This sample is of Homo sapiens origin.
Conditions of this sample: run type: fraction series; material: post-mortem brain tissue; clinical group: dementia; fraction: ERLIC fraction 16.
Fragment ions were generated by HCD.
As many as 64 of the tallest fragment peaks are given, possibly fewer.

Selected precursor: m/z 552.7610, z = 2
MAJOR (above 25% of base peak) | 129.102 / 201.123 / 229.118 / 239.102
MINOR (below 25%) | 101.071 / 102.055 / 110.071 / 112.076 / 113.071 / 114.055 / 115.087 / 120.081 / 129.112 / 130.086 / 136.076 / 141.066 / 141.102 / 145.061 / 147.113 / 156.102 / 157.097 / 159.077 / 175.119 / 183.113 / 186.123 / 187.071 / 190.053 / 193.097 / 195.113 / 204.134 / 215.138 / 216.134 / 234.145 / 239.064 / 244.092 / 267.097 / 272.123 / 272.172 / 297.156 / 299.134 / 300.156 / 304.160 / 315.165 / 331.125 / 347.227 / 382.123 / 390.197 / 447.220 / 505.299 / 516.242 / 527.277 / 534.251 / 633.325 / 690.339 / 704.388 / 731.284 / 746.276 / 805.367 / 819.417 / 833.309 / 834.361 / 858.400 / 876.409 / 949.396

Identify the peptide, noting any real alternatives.
- DLADGVSGGEGK | almost certain

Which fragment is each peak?
- a2, 201.123
- y1-H2O, 129.102
- b2, 229.118
- y6, 534.251
- y10, 876.409
- y8, 690.339
- y9, 805.367
- y1, 147.113
- internal AD-CO, 159.077
- imm. E, 102.055
- internal GV, 157.097
- y2, 204.134
- y5, 447.220
- internal AD, 187.071
- y1-NH3, 130.086
- y3-H2O, 315.165
- y7, 633.325
- b3, 300.156
- y4, 390.197
- internal DGV, 272.123
- internal ADG, 244.092
- y2-H2O, 186.123
- internal SG, 145.061
- internal SGGE, 331.125
- y10-H2O, 858.400
- y6-H2O, 516.242